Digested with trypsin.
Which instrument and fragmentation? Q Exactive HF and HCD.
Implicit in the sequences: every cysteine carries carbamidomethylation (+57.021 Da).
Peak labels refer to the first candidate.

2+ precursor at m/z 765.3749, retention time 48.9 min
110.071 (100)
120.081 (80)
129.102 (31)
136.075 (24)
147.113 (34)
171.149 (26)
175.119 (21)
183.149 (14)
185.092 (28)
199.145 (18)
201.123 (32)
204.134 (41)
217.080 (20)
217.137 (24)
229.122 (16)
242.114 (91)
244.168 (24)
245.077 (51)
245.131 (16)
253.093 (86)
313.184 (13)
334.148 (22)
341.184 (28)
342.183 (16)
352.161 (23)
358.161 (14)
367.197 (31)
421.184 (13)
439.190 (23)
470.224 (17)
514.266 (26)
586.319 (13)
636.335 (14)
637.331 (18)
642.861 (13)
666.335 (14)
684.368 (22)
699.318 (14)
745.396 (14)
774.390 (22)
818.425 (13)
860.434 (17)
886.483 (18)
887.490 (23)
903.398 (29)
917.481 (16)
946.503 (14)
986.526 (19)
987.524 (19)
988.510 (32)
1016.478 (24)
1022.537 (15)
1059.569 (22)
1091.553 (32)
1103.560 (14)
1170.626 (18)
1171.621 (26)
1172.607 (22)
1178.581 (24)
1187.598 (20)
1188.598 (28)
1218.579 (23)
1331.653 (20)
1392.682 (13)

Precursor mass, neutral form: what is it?
It comes to 1528.735 Da, via (m/z − 1.00728) × 2.

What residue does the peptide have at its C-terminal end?
Lysine (K)

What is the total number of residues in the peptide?
Residues: 13.

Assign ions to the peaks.
110.071 (immonium H), 120.081 (immonium F), 129.102 (y1-H2O), 136.075 (immonium Y), 147.113 (y1), 185.092 (internal SP), 204.134 (y2), 253.093 (b2), 334.148 (b3-H2O), 352.161 (b3), 367.197 (y3), 421.184 (b4-H2O), 439.190 (b4), 514.266 (y4), 684.368 (y6), 903.398 (b8), 1016.478 (b9), 1091.553 (y9), 1178.581 (y10), 1392.682 (y12)

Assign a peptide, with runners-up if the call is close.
{"HDVSPYFGLFYGK": 0.99}

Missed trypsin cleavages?
It has none.